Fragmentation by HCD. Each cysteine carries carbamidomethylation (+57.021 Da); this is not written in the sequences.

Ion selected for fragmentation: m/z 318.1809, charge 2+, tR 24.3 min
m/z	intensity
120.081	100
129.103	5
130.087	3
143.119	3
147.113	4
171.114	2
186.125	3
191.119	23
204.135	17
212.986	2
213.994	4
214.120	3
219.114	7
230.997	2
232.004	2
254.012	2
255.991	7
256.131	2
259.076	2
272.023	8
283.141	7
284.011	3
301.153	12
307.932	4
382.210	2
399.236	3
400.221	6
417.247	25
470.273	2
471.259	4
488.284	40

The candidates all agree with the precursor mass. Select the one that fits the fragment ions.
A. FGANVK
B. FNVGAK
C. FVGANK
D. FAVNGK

FAVNGK, choice D. How many b and y ions match? 2 for A, 2 for B, 2 for C and 5 for D.

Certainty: probable
Peak annotations:
imm(F): 120.081
y_1-H2O: 129.103
y_1-NH3: 130.087
AV-CO internal: 143.119
y_1: 147.113
AV internal: 171.114
y_2-H2O: 186.125
a_2: 191.119
y_2: 204.135
VN internal: 214.120
b_2: 219.114
y_3-NH3: 301.153
y_4-H2O: 399.236
y_4-NH3: 400.221
y_4: 417.247
y_5-NH3: 471.259
y_5: 488.284